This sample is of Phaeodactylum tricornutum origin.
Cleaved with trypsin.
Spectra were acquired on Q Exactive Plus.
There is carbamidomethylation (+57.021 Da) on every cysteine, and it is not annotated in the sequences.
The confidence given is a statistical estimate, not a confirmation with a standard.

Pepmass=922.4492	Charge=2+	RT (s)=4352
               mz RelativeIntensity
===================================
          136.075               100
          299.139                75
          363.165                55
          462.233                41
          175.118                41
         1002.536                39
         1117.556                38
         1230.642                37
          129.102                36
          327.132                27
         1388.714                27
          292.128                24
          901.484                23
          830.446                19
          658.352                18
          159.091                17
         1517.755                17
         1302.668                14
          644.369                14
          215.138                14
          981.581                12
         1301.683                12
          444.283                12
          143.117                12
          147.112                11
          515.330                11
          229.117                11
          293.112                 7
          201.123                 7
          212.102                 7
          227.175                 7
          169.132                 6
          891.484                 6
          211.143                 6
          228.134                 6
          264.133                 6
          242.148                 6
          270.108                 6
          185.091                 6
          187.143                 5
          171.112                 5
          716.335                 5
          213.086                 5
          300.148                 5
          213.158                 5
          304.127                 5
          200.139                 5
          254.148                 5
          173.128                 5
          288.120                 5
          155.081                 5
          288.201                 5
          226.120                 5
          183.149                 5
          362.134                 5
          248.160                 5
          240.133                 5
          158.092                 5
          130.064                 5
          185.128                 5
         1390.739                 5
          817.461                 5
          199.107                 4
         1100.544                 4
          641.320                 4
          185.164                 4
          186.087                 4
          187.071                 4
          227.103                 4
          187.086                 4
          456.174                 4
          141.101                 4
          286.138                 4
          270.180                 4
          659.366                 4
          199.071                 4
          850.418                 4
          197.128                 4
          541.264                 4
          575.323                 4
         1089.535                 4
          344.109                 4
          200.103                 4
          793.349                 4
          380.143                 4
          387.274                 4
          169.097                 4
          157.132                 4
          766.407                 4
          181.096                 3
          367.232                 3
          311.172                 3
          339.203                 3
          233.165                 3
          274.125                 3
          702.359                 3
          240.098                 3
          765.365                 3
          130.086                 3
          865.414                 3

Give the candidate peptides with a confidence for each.
YYESALDTAWEQVLR
Match probability: 0.99
Runners-up: nothing close

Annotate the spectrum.
136.075 = Y immonium | 157.132 = internal-AL-CO | 158.092 = y1-NH3+ | 159.091 = W immonium | 175.118 = y1+ | 185.128 = internal-AL | 185.164 = internal-VL-CO | 200.139 = internal-QV-CO | 201.123 = internal-LD-CO | 213.158 = internal-VL | 228.134 = internal-QV | 229.117 = internal-LD | 270.108 = internal-ESA-H2O | 288.120 = internal-ESA | 288.201 = y2+ | 293.112 = internal-YE | 299.139 = a2+ | 327.132 = b2+ | 362.134 = internal-YES-H2O | 380.143 = internal-YES | 387.274 = y3+ | 456.174 = b3+ | 515.330 = y4+ | 644.369 = y5+ | 830.446 = y6+ | 901.484 = y7+ | 1002.536 = y8+ | 1100.544 = y9-NH3+ | 1117.556 = y9+ | 1230.642 = y10+ | 1301.683 = y11+ | 1388.714 = y12+ | 1517.755 = y13+

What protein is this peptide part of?
Methyltransferase FkbM domain-containing protein (PTTT1_LOCUS55608, A0A8J9SKU0), residues 147 to 161.

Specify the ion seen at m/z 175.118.
Ion y1+ is the peak at m/z 175.118: the last residue (R), charge 1+.

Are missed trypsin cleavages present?
None were missed.

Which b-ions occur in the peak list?
b2 and b3.